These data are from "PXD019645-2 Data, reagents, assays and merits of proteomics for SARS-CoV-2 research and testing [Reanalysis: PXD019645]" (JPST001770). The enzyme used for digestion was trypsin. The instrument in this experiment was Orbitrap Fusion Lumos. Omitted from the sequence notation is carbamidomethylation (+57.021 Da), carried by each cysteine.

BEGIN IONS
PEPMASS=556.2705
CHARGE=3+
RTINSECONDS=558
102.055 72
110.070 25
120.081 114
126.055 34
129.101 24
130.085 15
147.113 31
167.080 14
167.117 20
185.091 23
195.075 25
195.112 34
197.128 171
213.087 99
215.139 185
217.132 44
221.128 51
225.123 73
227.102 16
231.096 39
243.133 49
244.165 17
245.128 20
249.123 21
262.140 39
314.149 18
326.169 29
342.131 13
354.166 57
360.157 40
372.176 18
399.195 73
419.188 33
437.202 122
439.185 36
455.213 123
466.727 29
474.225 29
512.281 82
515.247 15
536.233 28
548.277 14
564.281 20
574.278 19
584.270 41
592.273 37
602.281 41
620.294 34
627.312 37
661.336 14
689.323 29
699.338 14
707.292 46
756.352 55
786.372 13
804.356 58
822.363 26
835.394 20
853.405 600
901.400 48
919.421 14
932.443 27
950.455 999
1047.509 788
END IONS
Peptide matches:
1) ELETFPPPEDLHDK: confident, 99%
Modifications: none
Theoretical neutral mass: 1665.7886 Da
Precursor error: +0.6 ppm
Intensity explained: 83%
Cleavages seen: 11 of 13
Fragment ions: a1 at 102.055; imm(H) at 110.070; imm(F) at 120.081; y1-H2O at 129.101; y1-NH3 at 130.085; y1 at 147.113; internal PP-CO at 167.117; internal PP at 195.112; internal ET-H2O at 213.087; a2 at 215.139; internal FP-CO at 217.132; internal TF-CO at 221.128; b2-H2O at 225.123; internal PE at 227.102; internal ET at 231.096; b2 at 243.133; internal FP at 245.128; internal TF at 249.123; y2 at 262.140; internal PED at 342.131; b3-H2O at 354.166; b3 at 372.176; y3 at 399.195; internal PPED at 439.185; b4-H2O at 455.213; y8-H2O(2+) at 466.727; y4 at 512.281; y9-H2O(2+) at 515.247; internal PPPED at 536.233; internal PEDLH at 592.273; b5-H2O at 602.281; b5 at 620.294; y5 at 627.312; internal PPEDLH at 689.323; b6-H2O at 699.338; y6 at 756.352; y7-H2O at 835.394; y7 at 853.405; y8-H2O at 932.443; y8 at 950.455; y9 at 1047.509